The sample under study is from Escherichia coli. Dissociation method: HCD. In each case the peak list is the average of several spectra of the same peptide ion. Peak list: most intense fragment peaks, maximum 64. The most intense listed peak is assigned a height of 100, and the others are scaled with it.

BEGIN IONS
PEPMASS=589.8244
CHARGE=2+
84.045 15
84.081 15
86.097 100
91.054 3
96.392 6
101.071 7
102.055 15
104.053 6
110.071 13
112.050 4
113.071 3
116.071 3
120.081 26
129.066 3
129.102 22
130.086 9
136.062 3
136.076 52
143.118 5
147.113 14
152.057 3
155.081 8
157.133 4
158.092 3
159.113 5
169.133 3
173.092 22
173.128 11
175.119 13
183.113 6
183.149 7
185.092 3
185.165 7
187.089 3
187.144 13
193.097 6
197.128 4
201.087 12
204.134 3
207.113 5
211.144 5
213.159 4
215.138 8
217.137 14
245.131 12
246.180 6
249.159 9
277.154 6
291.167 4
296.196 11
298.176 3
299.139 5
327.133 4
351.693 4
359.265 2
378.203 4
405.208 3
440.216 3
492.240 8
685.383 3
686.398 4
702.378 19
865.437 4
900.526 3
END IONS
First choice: ISLYPLSNSGK
Chance of being right: 99%
Theoretical neutral mass: 1177.6343 Da; Backbone bonds with an ion: 7 of 10; Order not fixed by the main ion series: I1-L3, P5-L6
Annotated peaks: 84.081 K-NH3 immonium; 86.097 L/I immonium; 129.102 y1-H2O; 130.086 y1-NH3; 136.076 Y immonium; 147.113 y1; 173.128 a2; 183.113 b2-H2O; 183.149 internal-PL-CO; 204.134 y2; 211.144 internal-PL; 249.159 internal-LY-CO; 277.154 internal-LY; 291.167 y3; 296.196 b3-H2O; 298.176 internal-PLS; 351.693 y7²⁺; 405.208 y4; 492.240 y5; 702.378 y7; 865.437 y8